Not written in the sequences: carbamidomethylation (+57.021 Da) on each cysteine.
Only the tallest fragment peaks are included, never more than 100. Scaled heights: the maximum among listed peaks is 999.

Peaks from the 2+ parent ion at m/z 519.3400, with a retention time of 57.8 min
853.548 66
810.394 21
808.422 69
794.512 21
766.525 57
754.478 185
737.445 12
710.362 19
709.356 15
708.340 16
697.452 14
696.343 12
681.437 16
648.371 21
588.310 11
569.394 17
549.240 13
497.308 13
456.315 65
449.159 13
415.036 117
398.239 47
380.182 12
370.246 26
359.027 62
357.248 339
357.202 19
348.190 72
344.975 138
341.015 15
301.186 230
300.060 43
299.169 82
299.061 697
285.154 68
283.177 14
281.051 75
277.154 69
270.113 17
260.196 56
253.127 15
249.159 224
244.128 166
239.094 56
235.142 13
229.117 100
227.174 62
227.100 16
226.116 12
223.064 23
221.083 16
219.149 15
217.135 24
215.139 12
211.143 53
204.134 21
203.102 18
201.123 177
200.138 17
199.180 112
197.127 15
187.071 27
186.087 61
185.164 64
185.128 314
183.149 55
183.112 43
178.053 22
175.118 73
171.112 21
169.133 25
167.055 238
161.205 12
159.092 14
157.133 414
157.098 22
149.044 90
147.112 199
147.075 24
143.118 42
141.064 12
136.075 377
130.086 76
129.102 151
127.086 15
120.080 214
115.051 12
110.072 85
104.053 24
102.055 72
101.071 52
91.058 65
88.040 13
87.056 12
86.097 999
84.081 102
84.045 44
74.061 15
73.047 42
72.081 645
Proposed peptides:
1. ALVGQIVPIK | 0.99
Precursor error: +0.9 ppm; Share of listed intensity explained: 45%; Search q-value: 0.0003; Neutral mass: 1036.665 Da; Stretches of unproven order: A1-L2
Peak annotations: V immonium 72.081; Q-17 immonium 84.045; K-17 immonium 84.081; L/I immonium 86.097; Q immonium 101.071; y1-18 129.102; y1-17 130.086; y1 147.112; a2 157.133; b2 185.128; y2 260.196; int VGQ 285.154; int GQI 299.169; y3 357.248; int LVGQ 398.239; y4 456.315; y5 569.394; y6 697.452; y7-17 737.445; y7 754.478; y8 853.548

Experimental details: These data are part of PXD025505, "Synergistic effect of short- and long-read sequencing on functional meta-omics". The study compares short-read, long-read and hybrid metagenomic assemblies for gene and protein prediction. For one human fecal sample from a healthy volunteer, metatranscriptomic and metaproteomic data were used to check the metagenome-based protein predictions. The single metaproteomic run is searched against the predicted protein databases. The protein sample was treated with trypsin for digestion. Instrument: Q Exactive HF.